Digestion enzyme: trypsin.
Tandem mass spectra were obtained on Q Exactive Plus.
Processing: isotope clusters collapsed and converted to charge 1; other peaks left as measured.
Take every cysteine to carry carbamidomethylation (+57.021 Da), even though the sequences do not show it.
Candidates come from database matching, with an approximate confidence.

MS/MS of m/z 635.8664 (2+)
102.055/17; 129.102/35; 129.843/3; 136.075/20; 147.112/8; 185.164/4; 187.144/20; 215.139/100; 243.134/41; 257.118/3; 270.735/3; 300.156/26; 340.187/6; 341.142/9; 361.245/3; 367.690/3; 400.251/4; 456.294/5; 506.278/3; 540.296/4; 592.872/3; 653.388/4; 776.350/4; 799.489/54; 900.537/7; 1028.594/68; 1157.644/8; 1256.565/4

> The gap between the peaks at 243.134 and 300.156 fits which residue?
The observed gap, 57.022, agrees with the residue mass of glycine (G), 57.021.

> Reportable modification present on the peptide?
None to report.

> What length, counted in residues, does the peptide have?
12 residues in total.

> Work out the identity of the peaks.
147.11 y1 +K | 361.25 y3 +TL | 799.49 y7 | 400.25 y7++ | 900.54 y8 +T | 1028.59 y10 +GA | 1157.64 y11 +E | 243.13 b2 +IE | 300.16 b3 +G | 129.10 y1-H2O | 215.14 a2 | 340.19 int. PLE | 653.39 int. PLEVTL | 102.06 Imm-E

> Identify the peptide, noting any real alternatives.
1) IEGATPLEVTLK - almost certain

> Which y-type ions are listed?
y1, y3, y7, y8, y10 and y11.